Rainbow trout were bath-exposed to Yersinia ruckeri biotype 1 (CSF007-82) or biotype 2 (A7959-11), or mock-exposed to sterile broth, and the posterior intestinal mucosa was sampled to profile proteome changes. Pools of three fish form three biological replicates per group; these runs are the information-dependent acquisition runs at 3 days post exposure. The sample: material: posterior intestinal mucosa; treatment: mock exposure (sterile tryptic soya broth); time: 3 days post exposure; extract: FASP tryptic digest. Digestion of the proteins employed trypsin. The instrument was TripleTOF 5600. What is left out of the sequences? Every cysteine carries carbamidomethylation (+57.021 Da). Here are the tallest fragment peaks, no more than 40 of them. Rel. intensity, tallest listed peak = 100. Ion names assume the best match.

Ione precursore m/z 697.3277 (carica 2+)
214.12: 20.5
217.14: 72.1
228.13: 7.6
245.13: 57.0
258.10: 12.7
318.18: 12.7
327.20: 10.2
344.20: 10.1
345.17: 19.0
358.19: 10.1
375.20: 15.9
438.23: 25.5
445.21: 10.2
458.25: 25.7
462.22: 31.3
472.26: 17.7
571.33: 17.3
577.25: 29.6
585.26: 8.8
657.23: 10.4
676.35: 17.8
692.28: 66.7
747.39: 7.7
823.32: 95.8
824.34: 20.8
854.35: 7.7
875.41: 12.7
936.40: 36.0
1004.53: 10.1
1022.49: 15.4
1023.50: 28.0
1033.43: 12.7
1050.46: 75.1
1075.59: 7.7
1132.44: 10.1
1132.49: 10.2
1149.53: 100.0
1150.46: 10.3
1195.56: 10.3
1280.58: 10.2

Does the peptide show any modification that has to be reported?
None.

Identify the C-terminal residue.
The residue is lysine (K).

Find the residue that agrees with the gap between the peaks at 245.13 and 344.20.
Gap of 99.07 observed, consistent with residue mass 99.07 for valine (V).

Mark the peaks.
y3 at 318.18 | y4 at 375.20 | y5 at 462.22 | y6 at 577.25 | y7 at 692.28 | y8 at 823.32 | y9 at 936.40 | y10 at 1050.46 | y11 at 1149.53 | y12 at 1280.58 | b2 at 245.13 | b3 at 344.20 | b5 at 571.33 | y5-NH3 at 445.21 | y10-NH3 at 1033.43 | y11-NH3 at 1132.49 | a2 at 217.14 | VNL internal at 327.20

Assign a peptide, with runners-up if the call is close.
* IMVNLMDDSGNGK	99%

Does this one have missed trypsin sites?
Zero missed sites.

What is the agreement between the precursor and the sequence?
Compared with the calculated m/z (697.3261), the error amounts to +2.2 ppm.

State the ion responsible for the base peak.
The ion observed at m/z 1149.53 is y11. It represents the last 11 residues (VNLMDDSGNGK), charge 1+.